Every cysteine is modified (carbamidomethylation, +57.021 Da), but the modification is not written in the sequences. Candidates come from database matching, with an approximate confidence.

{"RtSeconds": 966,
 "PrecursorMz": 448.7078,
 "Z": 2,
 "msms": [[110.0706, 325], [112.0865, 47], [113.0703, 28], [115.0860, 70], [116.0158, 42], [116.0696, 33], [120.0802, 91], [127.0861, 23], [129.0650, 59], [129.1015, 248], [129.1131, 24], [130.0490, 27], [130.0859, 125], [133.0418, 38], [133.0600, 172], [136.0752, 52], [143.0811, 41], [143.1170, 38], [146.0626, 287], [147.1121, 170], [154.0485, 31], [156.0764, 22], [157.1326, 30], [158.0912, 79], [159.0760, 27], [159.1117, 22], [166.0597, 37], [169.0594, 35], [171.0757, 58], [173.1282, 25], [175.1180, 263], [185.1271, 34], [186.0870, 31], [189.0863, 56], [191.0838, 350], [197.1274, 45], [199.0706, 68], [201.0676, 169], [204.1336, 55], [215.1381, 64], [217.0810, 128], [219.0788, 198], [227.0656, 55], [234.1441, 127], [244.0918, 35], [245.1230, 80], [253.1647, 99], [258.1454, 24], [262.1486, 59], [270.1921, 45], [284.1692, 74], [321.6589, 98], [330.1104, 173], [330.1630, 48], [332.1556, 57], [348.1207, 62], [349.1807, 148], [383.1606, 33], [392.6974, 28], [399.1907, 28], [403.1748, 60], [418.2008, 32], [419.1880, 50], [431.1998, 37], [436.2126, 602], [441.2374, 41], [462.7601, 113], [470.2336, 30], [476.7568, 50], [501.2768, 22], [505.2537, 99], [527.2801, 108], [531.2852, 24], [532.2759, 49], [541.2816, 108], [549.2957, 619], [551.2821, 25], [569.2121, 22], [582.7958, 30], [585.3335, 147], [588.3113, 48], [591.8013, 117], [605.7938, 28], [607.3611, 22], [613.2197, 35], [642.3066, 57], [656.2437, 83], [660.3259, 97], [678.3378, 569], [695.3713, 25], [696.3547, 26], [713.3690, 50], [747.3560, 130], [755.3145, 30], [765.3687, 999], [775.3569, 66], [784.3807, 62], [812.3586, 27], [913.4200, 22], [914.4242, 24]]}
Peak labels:
ion	m/z
y1 +R	175.1180
y2 +S	262.1486
y3 +S	349.1807
y4 +S	436.2126
y5 +L	549.2957
y6 +E	678.3378
y7 +S	765.3687
b2 +MS	219.0788
b3 +E	348.1207
y1-NH3	158.0912
y2-NH3	245.1230
y3-NH3	332.1556
y4-H2O	418.2008
y4-NH3	419.1880
y5-H2O	531.2852
y6-H2O	660.3259
y7-H2O	747.3560
b2-H2O	201.0676
b3-H2O	330.1104
a2	191.0838
internal SE-CO	189.0863
internal SE-H2O	199.0706
internal SE	217.0810
internal SEL	330.1630
imm(R-NH3)	112.0865
imm(R)	129.1131
Ranking:
1. MSELSSSR, almost certain
Modified residues: none
Mass error: -6.6 ppm
Matched intensity: 52%
Cleavages seen: 7 of 7
Source protein: Helicase-like transcription factor (HLTF, Q14527)
Residues: 377-384
Protein's organism: Homo sapiens

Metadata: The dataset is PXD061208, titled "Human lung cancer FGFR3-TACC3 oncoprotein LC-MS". Taxon: Homo sapiens. Conditions of this sample: strain: A549; material: cell lysate immunoprecipitate; extract: anti-FLAG immunoprecipitation. The proteins had been digested by trypsin. Instrument: Orbitrap Exploris 480; fragmentation: HCD.